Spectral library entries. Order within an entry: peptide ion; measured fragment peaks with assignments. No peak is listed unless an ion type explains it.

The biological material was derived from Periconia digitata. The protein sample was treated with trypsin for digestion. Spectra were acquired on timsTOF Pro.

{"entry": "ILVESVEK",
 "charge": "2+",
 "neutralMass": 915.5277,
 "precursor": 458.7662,
 "peaks": [[316.145, 4, "int. VES"], [402.227, 3, "y7²⁺"], [415.213, 6, "int. VESV"], [462.252, 10, "y4"], [591.293, 20, "y5"], [672.345, 3, "y6-H2O"], [690.360, 100, "y6"], [803.445, 53, "y7"]]}
Confidence: 0.99

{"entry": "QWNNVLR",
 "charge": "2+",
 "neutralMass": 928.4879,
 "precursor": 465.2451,
 "peaks": [[288.199, 11, "y2"], [387.267, 9, "y3"], [412.157, 6, "b3-NH3"], [484.278, 3, "y4-NH3"], [501.312, 19, "y4"], [525.212, 5, "b4-H2O"], [598.324, 15, "y5-NH3"], [615.350, 100, "y5"], [624.281, 7, "b5-H2O"], [784.411, 3, "y6-NH3"], [801.429, 23, "y6"]]}
Confidence: 0.99

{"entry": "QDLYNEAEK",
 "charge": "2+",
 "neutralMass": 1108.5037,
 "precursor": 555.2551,
 "peaks": [[347.186, 15, "y3"], [573.242, 12, "y5-NH3"], [590.272, 70, "y5"], [753.336, 100, "y6"], [763.318, 29, "b6"], [866.430, 25, "y7"], [981.447, 26, "y8"]]}
Confidence: 0.99